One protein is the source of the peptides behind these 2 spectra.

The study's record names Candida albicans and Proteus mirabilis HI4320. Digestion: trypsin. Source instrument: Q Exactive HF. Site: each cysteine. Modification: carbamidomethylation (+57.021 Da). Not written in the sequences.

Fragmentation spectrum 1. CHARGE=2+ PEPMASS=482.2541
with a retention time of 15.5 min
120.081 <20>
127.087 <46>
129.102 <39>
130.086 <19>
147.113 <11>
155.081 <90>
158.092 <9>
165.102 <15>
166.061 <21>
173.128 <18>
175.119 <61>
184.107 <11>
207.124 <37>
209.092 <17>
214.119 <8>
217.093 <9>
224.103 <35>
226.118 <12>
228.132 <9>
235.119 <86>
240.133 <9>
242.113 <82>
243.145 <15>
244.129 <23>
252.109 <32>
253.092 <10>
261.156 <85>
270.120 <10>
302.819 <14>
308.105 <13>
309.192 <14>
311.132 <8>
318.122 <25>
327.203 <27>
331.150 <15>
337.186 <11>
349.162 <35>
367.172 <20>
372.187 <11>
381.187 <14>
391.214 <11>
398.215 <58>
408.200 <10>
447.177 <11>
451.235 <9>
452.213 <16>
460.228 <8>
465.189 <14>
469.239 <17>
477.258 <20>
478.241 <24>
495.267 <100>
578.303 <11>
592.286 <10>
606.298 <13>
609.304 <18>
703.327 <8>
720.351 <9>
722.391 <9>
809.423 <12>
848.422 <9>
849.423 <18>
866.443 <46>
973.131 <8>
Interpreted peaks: 127.087 is a2, 129.102 is y1-H2O, 130.086 is y1-NH3, 147.113 is y1, 155.081 is b2, 207.124 is internal-PH-CO, 214.119 is a3, 224.103 is b3-H2O, 228.132 is internal-IN, 235.119 is internal-PH, 242.113 is b3, 243.145 is y2-H2O, 244.129 is y2-NH3, 252.109 is internal-HN, 261.156 is y2, 337.186 is b4-H2O, 349.162 is internal-NPH, 372.187 is internal-GSIN, 381.187 is y3-NH3, 398.215 is y3, 451.235 is b5-H2O, 452.213 is b5-NH3, 469.239 is b5, 477.258 is y4-H2O, 478.241 is y4-NH3, 495.267 is y4, 592.286 is y5-NH3, 609.304 is y5, 722.391 is y6, 809.423 is y7, 849.423 is y8-NH3, 866.443 is y8
Candidate: PGSINPHNK
How sure: 99%

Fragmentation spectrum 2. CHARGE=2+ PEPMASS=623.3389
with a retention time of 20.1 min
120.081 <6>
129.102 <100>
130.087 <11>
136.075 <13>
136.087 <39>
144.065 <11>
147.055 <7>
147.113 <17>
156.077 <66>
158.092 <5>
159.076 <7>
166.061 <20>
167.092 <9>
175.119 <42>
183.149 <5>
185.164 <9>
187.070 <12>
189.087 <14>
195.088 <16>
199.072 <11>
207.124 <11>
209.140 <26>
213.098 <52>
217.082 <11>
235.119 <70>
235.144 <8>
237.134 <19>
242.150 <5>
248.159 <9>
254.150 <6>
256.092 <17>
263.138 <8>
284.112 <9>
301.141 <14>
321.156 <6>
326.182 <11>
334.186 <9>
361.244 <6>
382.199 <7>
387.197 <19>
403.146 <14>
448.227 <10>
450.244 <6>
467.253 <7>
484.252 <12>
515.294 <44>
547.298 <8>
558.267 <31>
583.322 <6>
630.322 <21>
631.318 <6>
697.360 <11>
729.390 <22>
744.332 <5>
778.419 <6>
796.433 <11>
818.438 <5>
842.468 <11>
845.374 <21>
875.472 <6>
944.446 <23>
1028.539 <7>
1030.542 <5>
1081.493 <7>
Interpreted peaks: 156.077 is y1, 195.088 is y2-H2O, 213.098 is y2, 326.182 is y3, 450.244 is b4, 467.253 is y9++, 484.252 is y5, 583.322 is y6, 697.360 is y7, 778.419 is y8-H2O, 796.433 is y8, 1030.542 is y10
Candidate: SKPHVNVGTIGH
How sure: 99%

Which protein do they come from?
Elongation factor Tu (tufB, B4F1I0, Proteus mirabilis).

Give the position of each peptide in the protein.
SKPHVNVGTIGH (9-20), PGSINPHNK (296-304).

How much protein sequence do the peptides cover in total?
Coverage: 21 of 394 residues, 5%.